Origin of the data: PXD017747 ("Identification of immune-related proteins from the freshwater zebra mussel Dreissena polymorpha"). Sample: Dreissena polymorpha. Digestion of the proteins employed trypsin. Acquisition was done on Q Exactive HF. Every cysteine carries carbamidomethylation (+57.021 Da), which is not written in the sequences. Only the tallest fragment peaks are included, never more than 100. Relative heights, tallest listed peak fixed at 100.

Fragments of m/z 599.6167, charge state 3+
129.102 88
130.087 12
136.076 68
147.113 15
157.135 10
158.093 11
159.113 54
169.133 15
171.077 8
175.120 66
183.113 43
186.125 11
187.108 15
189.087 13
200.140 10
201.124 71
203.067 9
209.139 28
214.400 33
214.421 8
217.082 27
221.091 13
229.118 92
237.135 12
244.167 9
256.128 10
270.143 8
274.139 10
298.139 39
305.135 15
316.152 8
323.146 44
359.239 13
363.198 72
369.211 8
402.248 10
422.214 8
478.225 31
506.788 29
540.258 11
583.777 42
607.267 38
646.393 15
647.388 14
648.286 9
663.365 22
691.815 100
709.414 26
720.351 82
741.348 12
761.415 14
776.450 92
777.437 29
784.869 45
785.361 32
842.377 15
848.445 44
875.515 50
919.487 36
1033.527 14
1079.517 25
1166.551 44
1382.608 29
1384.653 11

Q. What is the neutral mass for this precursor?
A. 1795.828 Da, calculated as (m/z − 1.00728) × 3.

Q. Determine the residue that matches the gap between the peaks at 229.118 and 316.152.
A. Gap of 87.034 observed, consistent with residue mass 87.032 for serine (S).

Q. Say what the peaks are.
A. 175.120 [y1+], 363.198 [y3+], 478.225 [y4+], 607.267 [y5+], 720.351 [y6+], 848.445 [y7+], 919.487 [y8+], 1079.517 [y9+], 540.258 [y9++], 1166.551 [y10+], 583.777 [y10++], 1382.608 [y12+], 691.815 [y12++], 741.348 [y13++], 784.869 [y14++], 842.377 [y15++], 229.118 [b2+], 316.152 [b3+], 158.093 [y1-NH3+], 298.139 [b3-H2O+], 201.124 [a2+], 159.113 [SV-CO internal], 171.077 [ST-H2O internal], 187.108 [SV internal], 189.087 [ST internal], 200.140 [AK internal], 203.067 [DS internal], 217.082 [SE internal], 256.128 [SVS-H2O internal], 274.139 [SVS internal]

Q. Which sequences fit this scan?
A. LDSVSESCAKLEDSTR
Certainty: 0.99

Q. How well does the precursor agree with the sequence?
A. The calculated m/z is 599.6159, so the error is +1.4 ppm.

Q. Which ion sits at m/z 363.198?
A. m/z 363.198 is labelled y3+, which refers to the last 3 residues (STR), charge 1+.